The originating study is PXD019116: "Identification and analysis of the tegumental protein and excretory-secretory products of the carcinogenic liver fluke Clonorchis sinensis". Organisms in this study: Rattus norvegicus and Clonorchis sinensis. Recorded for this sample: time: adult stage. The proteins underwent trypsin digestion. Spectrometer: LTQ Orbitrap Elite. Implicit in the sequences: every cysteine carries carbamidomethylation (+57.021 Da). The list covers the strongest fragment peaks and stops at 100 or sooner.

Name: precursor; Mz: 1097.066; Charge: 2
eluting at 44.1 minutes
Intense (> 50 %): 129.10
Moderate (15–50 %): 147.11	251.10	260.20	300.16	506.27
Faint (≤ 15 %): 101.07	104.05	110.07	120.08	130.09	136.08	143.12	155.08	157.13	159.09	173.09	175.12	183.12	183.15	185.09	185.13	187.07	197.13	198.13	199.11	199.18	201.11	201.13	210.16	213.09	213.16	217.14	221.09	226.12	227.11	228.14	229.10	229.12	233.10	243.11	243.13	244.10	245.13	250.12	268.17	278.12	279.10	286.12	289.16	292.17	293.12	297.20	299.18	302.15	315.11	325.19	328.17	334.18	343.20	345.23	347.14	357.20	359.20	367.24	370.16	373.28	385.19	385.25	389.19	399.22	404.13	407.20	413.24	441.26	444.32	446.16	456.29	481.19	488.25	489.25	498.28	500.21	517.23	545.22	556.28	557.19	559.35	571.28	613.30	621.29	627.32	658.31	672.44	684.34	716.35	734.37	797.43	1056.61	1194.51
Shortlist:
  DYKVDLNECGPMVLDALIK [firm, 99%]
PTMs: only the fixed ones | Chemical formula: C96H157N23O31S2 | Matched intensity: 57% | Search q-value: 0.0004 | From protein: Succinate dehydrogenase [ubiquinone] iron-sulfur subunit, mitochondrial (CSKR_107967, A0A8T1LZC8) | Protein's organism: Clonorchis sinensis | Observed mass: 2192.117 Da | Stretches of unproven order: D1-Y2, N7-C9, P11-V13
Peaks accounted for:
147.11  y1
260.20  y2
373.28  y3
444.32  y4
559.35  y5
672.44  y6
1056.61  y10
279.10  b2
407.20  b3
506.27  b4
621.29  b5
734.37  b6
1194.51  b10
129.10  y1-H2O
130.09  y1-NH3
389.19  b3-H2O
488.25  b4-H2O
251.10  a2
286.12  GPM internal
300.16  LDA internal
315.11  CGP internal
328.17  PMV internal
343.20  KVD internal
385.19  GPMV internal
404.13  NEC internal
413.24  LDAL internal
446.16  CGPM internal
456.29  KVDL internal
556.28  PMVLD internal
627.32  PMVLDA internal
104.05  imm M
136.08  imm Y